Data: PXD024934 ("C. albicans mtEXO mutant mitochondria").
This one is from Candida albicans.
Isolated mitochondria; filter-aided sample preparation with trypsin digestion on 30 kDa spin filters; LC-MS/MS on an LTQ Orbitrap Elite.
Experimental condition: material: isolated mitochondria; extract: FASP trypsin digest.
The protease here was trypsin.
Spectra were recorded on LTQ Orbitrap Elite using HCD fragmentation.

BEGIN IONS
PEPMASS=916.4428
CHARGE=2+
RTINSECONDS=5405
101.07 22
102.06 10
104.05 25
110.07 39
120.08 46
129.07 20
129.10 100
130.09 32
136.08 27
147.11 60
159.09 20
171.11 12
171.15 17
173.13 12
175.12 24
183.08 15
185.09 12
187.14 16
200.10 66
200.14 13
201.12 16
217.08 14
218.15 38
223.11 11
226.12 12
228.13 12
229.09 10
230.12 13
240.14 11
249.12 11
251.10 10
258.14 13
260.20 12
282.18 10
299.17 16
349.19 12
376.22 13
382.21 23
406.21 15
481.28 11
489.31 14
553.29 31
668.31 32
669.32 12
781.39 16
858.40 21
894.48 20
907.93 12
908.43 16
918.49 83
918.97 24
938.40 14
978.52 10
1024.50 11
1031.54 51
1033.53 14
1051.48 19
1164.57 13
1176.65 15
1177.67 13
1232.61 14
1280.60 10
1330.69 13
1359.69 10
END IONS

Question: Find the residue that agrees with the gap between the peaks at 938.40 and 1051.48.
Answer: The separation is 113.08, consistent with leucine or isoleucine (L/I) at residue mass 113.08.

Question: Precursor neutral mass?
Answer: Mass (neutral) 1830.871 Da, computed as (m/z − 1.00728) × 2.

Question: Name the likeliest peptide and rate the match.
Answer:
  GATDENNVHLIDFGMAK [99%]

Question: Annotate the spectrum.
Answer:
a2: 101.07
E immonium: 102.06
M immonium: 104.05
H immonium: 110.07
F immonium: 120.08
b2: 129.07
y1-H2O: 129.10
y1-NH3: 130.09
y1: 147.11
y2-H2O: 200.14
y2-NH3: 201.12
int TD: 217.08
y2: 218.15
int NN: 229.09
b3: 230.12
y3: 349.19
y4: 406.21
y5: 553.29
y6: 668.31
y7: 781.39
y8: 894.48
precursor-NH3²⁺: 907.93
precursor-NH3²⁺ isotope: 908.43
b9: 938.40
y9: 1031.54
b10: 1051.48
b11: 1164.57

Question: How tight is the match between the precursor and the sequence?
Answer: The error is +7.6 ppm relative to the theoretical m/z of 916.4358.

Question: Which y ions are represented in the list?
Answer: y1, y2, y3, y4, y5, y6, y7, y8 and y9.

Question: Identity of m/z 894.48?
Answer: m/z 894.48 is due to y8, that is, the last 8 residues (LIDFGMAK), charge 1+.